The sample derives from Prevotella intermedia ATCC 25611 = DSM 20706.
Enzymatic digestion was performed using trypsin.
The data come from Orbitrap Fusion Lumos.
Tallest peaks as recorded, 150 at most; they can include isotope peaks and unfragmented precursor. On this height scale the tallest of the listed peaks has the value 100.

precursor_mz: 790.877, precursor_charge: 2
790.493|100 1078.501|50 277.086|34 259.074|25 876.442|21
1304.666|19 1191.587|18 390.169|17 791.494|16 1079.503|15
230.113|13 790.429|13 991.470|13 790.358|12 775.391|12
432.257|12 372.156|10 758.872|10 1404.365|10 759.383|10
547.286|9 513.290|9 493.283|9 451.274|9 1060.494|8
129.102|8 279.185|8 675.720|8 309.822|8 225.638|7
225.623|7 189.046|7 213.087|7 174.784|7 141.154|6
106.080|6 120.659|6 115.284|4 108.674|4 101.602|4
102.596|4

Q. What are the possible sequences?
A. EM[Oxidation]ILSDTVEDREK
Conf.: 99%

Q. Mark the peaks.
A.
m/z 129.10: y1-H2O
m/z 213.09: b2-CH4SO
m/z 259.07: b2-H2O
m/z 277.09: b2
m/z 372.16: b3-H2O
m/z 390.17: b3
m/z 432.26: y3
m/z 547.29: y4
m/z 775.39: y6
m/z 876.44: y7
m/z 991.47: y8
m/z 1060.49: y9-H2O
m/z 1078.50: y9
m/z 1079.50: y9 13C
m/z 1191.59: y10
m/z 1304.67: y11

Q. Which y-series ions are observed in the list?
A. y3, y4, y6, y7, y8, y9, y10 and y11.